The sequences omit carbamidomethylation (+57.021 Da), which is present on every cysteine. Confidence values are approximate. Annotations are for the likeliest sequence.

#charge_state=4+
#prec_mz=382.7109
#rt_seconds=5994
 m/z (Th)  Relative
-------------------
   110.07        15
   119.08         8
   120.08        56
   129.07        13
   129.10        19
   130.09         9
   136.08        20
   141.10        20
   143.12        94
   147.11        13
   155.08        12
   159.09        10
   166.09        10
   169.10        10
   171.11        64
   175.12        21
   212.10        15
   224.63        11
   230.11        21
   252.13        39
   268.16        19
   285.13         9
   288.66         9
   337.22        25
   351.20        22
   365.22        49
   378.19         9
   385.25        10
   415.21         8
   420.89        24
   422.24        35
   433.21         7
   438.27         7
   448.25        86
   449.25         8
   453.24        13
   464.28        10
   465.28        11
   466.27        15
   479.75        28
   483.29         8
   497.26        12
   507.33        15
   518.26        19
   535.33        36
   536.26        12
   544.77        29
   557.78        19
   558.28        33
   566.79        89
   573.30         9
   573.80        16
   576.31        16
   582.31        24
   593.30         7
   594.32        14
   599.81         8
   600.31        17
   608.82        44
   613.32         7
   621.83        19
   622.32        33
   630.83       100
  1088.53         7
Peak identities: -
Peptide: no reliable match
Measured neutral mass: 1526.814 Da

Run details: Species: Mus musculus. Sample conditions: genotype: wild type. Protease: trypsin. The instrument was Q Exactive Plus, and the fragmentation method was HCD.